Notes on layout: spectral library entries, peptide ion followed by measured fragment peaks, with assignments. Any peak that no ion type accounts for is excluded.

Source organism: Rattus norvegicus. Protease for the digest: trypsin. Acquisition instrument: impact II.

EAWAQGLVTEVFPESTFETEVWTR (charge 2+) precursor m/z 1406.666
159.09 59 Imm-W
258.12 77 internal-AW
276.17 69 y(2)
299.17 112 internal-QGL
369.16 126 b(3)-H2O
386.18 44 internal-WAQ
387.16 295 b(3)
440.19 117 b(4)-H2O
458.20 221 b(4)
462.25 299 y(3)
561.31 159 y(4)
568.25 97 b(5)-H2O
586.26 253 b(5)
615.29 46 a(6)
625.27 158 b(6)-H2O
643.28 283 b(6)
690.36 70 y(5)
728.37 234 a(7)
738.36 243 b(7)-H2O
756.37 690 b(7)
791.40 120 y(6)
827.44 162 a(8)
837.43 114 b(8)-H2O
855.43 537 b(8)
920.44 88 y(7)
938.46 141 b(9)-H2O
956.48 230 b(9)
1067.51 284 y(8)
1085.53 82 b(10)
1167.56 100 b(11)-NH3
1184.60 140 b(11)
1255.59 126 y(10)
1331.66 133 b(12)
1481.69 999 y(12)
1628.76 573 y(13)
1727.82 216 y(14)
1856.87 152 y(15)
1957.92 268 y(16)
2056.98 146 y(17)
Est. probability: 0.99

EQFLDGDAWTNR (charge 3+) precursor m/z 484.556
159.09 130 Imm-W
173.05 62 internal-DG
175.12 125 y(1)
240.10 113 b(2)-H2O
258.11 146 b(2)
272.14 133 y(2)-NH3
289.16 141 y(2)
359.17 70 internal-AWT
373.18 100 y(3)-NH3
387.17 166 b(3)-H2O
390.21 999 y(3)
405.17 167 b(3)
500.25 43 b(4)-H2O
576.28 590 y(4)
615.27 73 b(5)-H2O
647.32 168 y(5)
690.31 59 b(6)
916.37 45 y(8)-H2O
Est. probability: 0.99